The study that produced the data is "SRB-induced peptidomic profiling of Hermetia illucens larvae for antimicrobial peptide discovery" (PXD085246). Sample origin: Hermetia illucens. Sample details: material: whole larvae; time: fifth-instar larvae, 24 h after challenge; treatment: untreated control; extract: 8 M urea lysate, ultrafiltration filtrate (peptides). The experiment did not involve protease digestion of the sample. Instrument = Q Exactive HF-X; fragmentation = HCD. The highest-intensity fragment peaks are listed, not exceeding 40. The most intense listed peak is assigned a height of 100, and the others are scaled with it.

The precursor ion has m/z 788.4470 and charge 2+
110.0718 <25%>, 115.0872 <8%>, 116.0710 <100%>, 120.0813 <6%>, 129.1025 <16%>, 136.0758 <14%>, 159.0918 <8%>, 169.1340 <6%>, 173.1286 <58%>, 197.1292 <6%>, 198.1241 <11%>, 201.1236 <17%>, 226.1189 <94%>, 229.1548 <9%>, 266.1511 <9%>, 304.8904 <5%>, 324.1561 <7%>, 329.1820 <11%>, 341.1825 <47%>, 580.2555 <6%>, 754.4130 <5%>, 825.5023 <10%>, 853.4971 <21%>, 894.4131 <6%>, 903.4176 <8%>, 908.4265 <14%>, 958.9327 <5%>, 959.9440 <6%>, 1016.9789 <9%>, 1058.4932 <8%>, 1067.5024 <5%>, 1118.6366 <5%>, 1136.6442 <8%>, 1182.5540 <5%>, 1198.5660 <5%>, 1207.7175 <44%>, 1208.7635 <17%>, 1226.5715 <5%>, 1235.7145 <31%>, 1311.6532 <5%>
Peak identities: 116.0710 y1, 341.1825 y3, 853.4971 b7, 1136.6442 b10, 1235.7145 b11, 226.1189 y2-H2O, 324.1561 y3-NH3, 1118.6366 b10-H2O, 1207.7175 a11
Sequence: IREVQQVPVSVPQP [90%]
Mods: none
Calculated mass: 1574.8780 Da
Error: +0.9 ppm
Cleavages seen: 4 of 13
Organism: Hermetia illucens
Residues whose order the peaks leave open: I1-V7, P8-S10, P12-Q13